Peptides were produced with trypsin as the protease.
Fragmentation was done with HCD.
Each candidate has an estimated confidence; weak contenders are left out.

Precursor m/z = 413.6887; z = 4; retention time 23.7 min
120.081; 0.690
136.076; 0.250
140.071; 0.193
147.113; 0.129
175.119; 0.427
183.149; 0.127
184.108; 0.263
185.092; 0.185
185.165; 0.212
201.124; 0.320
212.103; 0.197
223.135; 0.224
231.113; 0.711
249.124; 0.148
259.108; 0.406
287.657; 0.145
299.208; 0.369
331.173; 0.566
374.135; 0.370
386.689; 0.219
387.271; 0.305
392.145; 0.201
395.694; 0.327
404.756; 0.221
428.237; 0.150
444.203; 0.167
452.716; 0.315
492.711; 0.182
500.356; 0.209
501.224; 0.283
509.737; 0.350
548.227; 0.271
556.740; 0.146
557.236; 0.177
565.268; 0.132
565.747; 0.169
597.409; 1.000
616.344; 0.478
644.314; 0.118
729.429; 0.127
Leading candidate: EFDLENNESENRR
Chance of being right: 99%
Lower-ranked matches: n/a
Mass error: +1.4 ppm; Cleavages seen: 8 of 12; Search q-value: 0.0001; Observed mass: 1650.726 Da
Peak annotations: 120.081 (Imm-F); 175.119 (y1); 223.135 (y3(2+)); 249.124 (a2); 259.108 (b2-H2O); 287.657 (y4(2+)); 331.173 (y5(2+)); 374.135 (b3-H2O); 386.689 (y6-H2O(2+)); 392.145 (b3); 395.694 (y6(2+)); 428.237 (y3-NH3); 444.203 (y7-NH3(2+)); 452.716 (y7(2+)); 501.224 (y8-NH3(2+)); 509.737 (y8(2+)); 565.747 (y9-NH3(2+)); 644.314 (y5-NH3)